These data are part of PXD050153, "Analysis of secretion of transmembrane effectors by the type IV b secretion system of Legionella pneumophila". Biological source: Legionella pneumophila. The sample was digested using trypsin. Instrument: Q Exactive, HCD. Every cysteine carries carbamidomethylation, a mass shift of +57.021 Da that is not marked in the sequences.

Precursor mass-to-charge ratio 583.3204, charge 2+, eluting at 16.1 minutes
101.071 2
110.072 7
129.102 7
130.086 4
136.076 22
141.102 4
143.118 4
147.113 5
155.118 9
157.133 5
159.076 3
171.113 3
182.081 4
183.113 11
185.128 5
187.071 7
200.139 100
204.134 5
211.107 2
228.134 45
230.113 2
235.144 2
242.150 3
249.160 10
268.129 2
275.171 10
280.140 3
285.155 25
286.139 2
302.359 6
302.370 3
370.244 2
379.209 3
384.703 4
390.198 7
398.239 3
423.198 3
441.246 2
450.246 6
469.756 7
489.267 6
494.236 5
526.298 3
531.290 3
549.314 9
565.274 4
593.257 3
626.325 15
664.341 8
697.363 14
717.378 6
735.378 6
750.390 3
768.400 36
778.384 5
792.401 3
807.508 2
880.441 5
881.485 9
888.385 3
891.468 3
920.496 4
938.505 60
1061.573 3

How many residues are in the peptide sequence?
Residue count: 12.

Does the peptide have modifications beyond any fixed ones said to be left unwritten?
Nope.

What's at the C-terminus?
K (lysine).

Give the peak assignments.
147.113 [y1]; 204.134 [y2]; 275.171 [y3]; 390.198 [y4]; 489.267 [y5]; 626.325 [y6]; 697.363 [y7]; 768.400 [y8]; 384.703 [y8^2+]; 881.485 [y9]; 441.246 [y9^2+]; 938.505 [y10]; 469.756 [y10^2+]; 526.298 [y11^2+]; 228.134 [b2]; 285.155 [b3]; 398.239 [b4]; 891.468 [b9]; 129.102 [y1-H2O]; 130.086 [y1-NH3]; 750.390 [y8-H2O]; 920.496 [y10-H2O]; 211.107 [b2-NH3]; 268.129 [b3-NH3]; 200.139 [a2]; 370.244 [a4]; 143.118 [internal IG-CO]; 157.133 [internal IA-CO]; 159.076 [internal DA-CO]; 171.113 [internal IG]; 185.128 [internal IA]; 187.071 [internal DA]; 242.150 [internal GIA]; 280.140 [internal AAH]; 286.139 [internal VDA]; 379.209 [internal AAHV]; 423.198 [internal AHVD]; 110.072 [imm H]

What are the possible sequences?
NIGIAAHVDAGK, very strong

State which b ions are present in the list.
b2, b3, b4 and b9.

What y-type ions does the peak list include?
y1, y2, y3, y4, y5, y6, y7, y8, y9, y10 and y11.

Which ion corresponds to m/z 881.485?
The annotation at m/z 881.485 is y9, which stands for the last 9 residues (IAAHVDAGK), charge 1+.